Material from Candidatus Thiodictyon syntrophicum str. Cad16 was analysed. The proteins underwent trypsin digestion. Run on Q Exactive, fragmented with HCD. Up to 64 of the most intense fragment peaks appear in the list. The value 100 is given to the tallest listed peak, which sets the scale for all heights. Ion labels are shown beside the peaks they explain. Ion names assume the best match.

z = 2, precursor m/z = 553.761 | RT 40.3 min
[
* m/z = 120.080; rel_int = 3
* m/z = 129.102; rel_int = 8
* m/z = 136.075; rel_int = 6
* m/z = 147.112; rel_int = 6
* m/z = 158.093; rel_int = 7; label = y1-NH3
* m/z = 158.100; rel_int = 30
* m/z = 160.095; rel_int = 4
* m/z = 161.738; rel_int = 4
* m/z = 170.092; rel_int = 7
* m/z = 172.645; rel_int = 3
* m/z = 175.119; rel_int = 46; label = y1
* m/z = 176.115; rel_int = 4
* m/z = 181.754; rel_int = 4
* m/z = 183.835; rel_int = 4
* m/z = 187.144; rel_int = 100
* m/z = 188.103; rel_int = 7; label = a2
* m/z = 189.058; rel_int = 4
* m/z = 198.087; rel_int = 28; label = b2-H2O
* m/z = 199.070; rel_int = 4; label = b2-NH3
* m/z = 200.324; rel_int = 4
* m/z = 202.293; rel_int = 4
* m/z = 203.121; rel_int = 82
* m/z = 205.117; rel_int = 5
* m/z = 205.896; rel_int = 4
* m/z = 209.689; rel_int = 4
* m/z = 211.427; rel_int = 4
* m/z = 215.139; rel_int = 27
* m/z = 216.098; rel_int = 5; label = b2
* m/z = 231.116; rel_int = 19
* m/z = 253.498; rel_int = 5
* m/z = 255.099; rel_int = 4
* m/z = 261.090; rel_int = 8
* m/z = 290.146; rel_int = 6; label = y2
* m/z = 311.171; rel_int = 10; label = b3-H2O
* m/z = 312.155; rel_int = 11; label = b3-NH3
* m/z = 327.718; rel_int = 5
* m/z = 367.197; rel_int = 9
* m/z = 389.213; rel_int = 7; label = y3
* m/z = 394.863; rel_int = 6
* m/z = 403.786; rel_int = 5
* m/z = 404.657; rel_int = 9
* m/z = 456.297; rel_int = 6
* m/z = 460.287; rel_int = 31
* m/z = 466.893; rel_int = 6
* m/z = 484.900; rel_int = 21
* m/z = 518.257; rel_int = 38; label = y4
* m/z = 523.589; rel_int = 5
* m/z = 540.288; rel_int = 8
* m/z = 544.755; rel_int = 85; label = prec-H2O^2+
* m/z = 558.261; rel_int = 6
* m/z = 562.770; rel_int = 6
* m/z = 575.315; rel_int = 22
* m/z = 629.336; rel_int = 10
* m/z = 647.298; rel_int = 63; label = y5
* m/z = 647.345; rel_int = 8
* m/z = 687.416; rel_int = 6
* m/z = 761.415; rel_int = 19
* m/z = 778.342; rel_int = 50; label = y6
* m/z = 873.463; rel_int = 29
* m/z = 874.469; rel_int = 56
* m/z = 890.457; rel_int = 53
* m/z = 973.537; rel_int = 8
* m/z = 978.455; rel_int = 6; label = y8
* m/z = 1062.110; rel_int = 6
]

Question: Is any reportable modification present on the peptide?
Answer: No, none to report.

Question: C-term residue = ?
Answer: It is arginine (R).

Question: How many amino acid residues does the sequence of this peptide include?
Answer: Peptide length = 9 residues.

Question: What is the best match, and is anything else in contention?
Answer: QSLMEEVDR (firm)
Likely also present: TIESVDAITR/2 at m/z 552.80, with b2 at 215.139, y4 at 460.287, y5 at 575.315, y7 at 761.415, y8 at 890.457